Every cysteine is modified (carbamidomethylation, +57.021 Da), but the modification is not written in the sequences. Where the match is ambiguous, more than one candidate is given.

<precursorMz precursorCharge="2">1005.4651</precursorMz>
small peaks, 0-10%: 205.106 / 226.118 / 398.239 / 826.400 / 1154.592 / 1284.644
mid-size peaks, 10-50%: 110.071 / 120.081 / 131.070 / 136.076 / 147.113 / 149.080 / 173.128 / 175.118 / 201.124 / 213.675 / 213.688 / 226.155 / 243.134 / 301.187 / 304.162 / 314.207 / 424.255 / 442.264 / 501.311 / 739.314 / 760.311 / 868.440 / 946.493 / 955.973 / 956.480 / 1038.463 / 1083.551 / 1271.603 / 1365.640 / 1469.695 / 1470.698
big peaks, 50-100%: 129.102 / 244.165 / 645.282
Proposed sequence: MAGVDHQAEVIVDPEDER, 0.90
Mods: none; Monoisotopic mass: 2008.9160 Da; Precursor error: -0.2 ppm; Bonds covered: 6 of 17; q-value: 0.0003; Source protein: Bystin (Bysl, O54825); Location: 113-130; Precursor neutral mass: 2008.916 Da; Order not shown by the fragments: M1-Q7, A8-V10, I11-V12, P14-D16
Annotation: y1 at 175.118, y2 at 304.162, y5 at 645.282, y6 at 760.311, y11 at 1271.603, b7 at 739.314, b10 at 1038.463, b13 at 1365.640, Imm-H at 110.071

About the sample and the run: In terms of species, the sample is from Mus musculus. Experimental condition: strain: Fh1-/- clone 1 cell line; material: cells; genotype: Fh1 knockout; time: 48 hours culture; extract: RIME immunoprecipitation, on-bead tryptic digest. enzyme=trypsin. Fragmentation was carried out by HCD, with Q Exactive HF as the instrument.